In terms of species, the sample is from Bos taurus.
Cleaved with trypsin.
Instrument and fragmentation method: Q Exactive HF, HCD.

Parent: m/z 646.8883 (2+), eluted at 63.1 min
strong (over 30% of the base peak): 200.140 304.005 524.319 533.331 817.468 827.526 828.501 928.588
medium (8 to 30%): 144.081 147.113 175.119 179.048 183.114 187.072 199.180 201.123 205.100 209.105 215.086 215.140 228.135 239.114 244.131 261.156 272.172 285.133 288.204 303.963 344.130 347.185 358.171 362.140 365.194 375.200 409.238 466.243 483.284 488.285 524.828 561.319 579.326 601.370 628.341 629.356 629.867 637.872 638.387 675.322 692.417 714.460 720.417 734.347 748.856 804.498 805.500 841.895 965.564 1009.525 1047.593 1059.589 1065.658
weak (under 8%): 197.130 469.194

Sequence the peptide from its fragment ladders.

At charge 2+, a precursor m/z of 646.8883 gives a neutral mass of 1291.762 Da.

y-ion ladder, read starting at the C-terminus, from H2O plus a proton (19.018):
y1 147.113: +128.095 = K
y2 261.156: +114.043 = N
y3 375.200: +114.044 = N
y4 488.285: +113.085 = L/I
y5 601.370: +113.085 = L/I
y6 714.460: +113.090 = L/I
y7 827.526: +113.066 = L/I
y8 928.588: +101.062 = T
y9 1065.658: +137.070 = H
Intact peptide (MH+) less the final y ion: 227.11 = a gap (could be L/I + N, or Q + V, in either order)

The b ions, taken from the N-terminus, build up from a proton (1.007):
b2 228.135: +227.128 = a gap (could be A + R, or L/I + N, or Q + V, in either order)
b3 365.194: +137.059 = H
b4 466.243: +101.049 = T
b5 579.326: +113.083 = L/I
b6 692.417: +113.091 = L/I
b7 805.500: +113.083 = L/I

Combined: [gap 227.128]HTLLLLNNK. These steps give only the mass of each gap. L is written for L/I.

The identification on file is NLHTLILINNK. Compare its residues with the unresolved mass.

The gap of 227.128 is NL, calculated 227.127.
Total: 1291.761 Da calculated, 1291.762 Da from the precursor.

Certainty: very high
Peak assignments: [(147.113, "y1"), (197.130, "TL-18 internal"), (200.140, "a2"), (215.140, "TL internal"), (228.135, "b2"), (239.114, "HT internal"), (244.131, "y2-17"), (261.156, "y2"), (347.185, "b3-18"), (358.171, "y3-17"), (365.194, "b3"), (375.200, "y3"), (466.243, "b4"), (488.285, "y4"), (524.319, "y9-18^2"), (533.331, "y9^2"), (561.319, "b5-18"), (579.326, "b5"), (601.370, "y5"), (638.387, "precursor-17^2"), (692.417, "b6"), (714.460, "y6"), (805.500, "b7"), (827.526, "y7"), (928.588, "y8"), (1065.658, "y9")]